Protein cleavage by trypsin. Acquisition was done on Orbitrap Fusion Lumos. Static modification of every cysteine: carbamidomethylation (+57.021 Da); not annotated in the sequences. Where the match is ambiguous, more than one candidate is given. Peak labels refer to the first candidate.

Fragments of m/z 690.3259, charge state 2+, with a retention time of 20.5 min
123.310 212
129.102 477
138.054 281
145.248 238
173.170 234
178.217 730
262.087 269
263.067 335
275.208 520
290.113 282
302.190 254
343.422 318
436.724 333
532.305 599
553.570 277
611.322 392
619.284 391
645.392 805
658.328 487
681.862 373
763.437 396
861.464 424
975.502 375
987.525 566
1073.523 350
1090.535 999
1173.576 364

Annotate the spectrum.
y2+ (275.208); y5+ (532.305); y6+ (645.392); y8+ (861.464); y9+ (975.502); y10+ (1090.535); y11++ (619.284); b3+ (290.113); y1-H2O+ (129.102); y10-NH3+ (1073.523); y11-CH4SO+ (1173.576); parent-CH4SO++ (658.328); internal M[Oxidation]D (263.067)

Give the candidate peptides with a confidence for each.
#1 AAM[Oxidation]DNSEIAGEKK	very high